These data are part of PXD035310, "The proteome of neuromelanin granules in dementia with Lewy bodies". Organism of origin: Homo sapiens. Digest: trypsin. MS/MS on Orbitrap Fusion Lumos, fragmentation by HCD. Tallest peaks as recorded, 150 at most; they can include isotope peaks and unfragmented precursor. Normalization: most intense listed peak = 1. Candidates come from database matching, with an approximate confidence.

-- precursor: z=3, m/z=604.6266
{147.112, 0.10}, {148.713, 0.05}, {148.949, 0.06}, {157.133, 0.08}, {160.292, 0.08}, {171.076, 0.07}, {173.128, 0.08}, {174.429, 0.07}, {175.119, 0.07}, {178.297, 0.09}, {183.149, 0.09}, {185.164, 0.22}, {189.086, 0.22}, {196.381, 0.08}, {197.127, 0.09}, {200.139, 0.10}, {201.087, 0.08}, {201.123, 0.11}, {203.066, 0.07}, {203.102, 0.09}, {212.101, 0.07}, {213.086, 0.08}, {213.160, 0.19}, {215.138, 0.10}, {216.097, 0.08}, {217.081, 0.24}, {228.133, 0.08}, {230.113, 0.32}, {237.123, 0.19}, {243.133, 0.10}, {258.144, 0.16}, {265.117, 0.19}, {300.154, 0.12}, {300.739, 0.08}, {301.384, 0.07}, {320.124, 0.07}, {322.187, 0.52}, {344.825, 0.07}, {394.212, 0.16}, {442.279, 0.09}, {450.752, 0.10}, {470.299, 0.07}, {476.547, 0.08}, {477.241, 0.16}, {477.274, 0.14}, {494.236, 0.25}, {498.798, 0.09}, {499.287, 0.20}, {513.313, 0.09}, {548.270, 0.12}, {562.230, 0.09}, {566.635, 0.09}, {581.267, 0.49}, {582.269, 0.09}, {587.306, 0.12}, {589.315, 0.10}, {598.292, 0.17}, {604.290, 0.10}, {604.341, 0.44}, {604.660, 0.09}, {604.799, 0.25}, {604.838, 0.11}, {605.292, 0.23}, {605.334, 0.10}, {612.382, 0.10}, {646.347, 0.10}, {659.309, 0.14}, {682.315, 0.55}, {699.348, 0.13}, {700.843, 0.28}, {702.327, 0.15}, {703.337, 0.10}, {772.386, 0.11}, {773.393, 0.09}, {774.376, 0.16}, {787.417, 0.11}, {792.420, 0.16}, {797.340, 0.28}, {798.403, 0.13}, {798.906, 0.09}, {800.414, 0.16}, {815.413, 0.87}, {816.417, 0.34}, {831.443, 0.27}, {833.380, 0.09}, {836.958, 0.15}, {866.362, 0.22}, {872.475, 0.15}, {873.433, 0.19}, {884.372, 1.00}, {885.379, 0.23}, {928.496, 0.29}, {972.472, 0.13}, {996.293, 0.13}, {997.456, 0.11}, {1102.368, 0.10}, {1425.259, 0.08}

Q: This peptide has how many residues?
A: A total of 16 residues.

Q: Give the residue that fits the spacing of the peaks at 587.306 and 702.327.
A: Observed difference: 115.021. Matching residue: aspartate (D). Residue mass: 115.027.

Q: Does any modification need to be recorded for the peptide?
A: Negative.

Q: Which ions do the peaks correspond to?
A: 173.128 [internal IS-CO], 175.119 [y(1)], 189.086 [a(2)], 201.123 [internal IS], 203.066 [internal SD], 215.138 [internal LE-CO], 217.081 [b(2)], 243.133 [internal LE], 258.144 [internal EK], 320.124 [internal GDF], 322.187 [y(2)], 470.299 [internal KDII], 494.236 [y(4)], 581.267 [y(5)], 582.269 [y(5) iso1], 587.306 [b(5)], 682.315 [y(6)], 702.327 [b(6)], 703.337 [b(6) iso1], 787.417 [a(7)], 797.340 [y(7)], 798.403 [y(14)++], 798.906 [y(14)++ iso1], 815.413 [b(7)], 816.417 [b(7) iso1], 866.362 [y(8)-H2O], 884.372 [y(8)], 885.379 [y(8) iso1], 928.496 [b(8)], 997.456 [y(9)]

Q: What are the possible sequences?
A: TDLEKDIISDTSGDFR (confidence 99%)

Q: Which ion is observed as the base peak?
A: Assignment for m/z 884.372: y(8), i.e. the last 8 residues (SDTSGDFR), charge 1+.

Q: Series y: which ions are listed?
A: y1, y2, y4, y5, y6, y7, y8, y9 and y14.

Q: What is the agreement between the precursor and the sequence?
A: The error is -0.3 ppm, given a calculated m/z of 604.6268.